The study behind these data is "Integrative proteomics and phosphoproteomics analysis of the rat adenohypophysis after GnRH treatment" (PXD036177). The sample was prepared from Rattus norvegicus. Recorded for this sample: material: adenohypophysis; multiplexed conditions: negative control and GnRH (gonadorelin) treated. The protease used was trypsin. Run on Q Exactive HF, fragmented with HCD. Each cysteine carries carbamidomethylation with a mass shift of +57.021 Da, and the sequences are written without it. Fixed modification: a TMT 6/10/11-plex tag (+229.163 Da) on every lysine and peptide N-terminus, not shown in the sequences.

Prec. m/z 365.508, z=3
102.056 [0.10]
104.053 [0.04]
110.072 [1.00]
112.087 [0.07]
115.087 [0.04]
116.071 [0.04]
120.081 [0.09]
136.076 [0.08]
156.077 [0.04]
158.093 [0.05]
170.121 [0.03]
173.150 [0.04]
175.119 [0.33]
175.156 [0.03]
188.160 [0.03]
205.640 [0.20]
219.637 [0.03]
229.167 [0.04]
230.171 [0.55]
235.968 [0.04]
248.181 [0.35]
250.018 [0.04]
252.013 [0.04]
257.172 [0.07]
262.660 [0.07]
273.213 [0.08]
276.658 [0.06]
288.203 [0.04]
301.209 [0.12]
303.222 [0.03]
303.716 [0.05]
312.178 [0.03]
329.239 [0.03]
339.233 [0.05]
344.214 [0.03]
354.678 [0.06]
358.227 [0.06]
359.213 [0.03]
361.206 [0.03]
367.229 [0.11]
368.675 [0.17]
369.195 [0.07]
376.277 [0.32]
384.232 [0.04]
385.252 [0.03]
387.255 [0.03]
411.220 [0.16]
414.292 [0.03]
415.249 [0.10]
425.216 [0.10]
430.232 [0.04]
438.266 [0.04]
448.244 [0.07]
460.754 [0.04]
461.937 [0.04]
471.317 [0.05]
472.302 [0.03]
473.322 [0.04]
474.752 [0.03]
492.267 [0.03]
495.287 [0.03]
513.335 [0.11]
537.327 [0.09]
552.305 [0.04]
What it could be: {"MSMM(ox)GHR": "55%", "MSM(ox)MGHR": "35%"}
Precursor neutral mass: 1093.502 Da
Peak identities (best match): 104.053 = immonium M, 110.072 = immonium H, 112.087 = immonium R-NH3, 158.093 = y(1)-NH3+, 175.119 = y(1)+, 230.171 = tag ion, 312.178 = y(2)+, 361.206 = b(1)+, 369.195 = y(3)+, 430.232 = b(2)-H2O+, 448.244 = b(2)+